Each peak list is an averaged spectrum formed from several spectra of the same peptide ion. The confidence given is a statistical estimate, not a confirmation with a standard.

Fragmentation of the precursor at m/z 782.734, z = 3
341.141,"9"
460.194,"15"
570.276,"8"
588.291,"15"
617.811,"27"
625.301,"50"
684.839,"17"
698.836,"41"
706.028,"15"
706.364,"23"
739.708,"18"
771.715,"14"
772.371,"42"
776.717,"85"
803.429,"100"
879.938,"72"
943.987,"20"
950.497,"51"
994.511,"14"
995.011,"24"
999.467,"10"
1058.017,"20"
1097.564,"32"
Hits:
#1 ETQTKPEGQIHFFPVIFDGR (prob. 99%)
Elemental formula: C108H160N28O31 | Calculated monoisotopic mass: 2345.1804 Da | Matched intensity: 96% | Bond coverage: 11 of 19
Interpreted peaks: b3-H2O 341.14 | b4 460.19 | b5-H2O 570.28 | b5 588.29 | y10^2+ 617.81 | b11^2+ 625.30 | b12^2+ 698.84 | y18^3+ 706.03 | y18^3+ isotope 706.36 | y19^3+ 739.71 | b13^2+ 772.37 | precursor-H2O^3+ 776.72 | y7 803.43 | y15^2+ 879.94 | y16^2+ 943.99 | y8 950.50 | y17^2+ 994.51 | y17^2+ isotope 995.01 | b9 999.47 | b18^2+ 1058.02 | y9 1097.56

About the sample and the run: Sample source (organism): Zea mays. Peptides were fragmented with CID.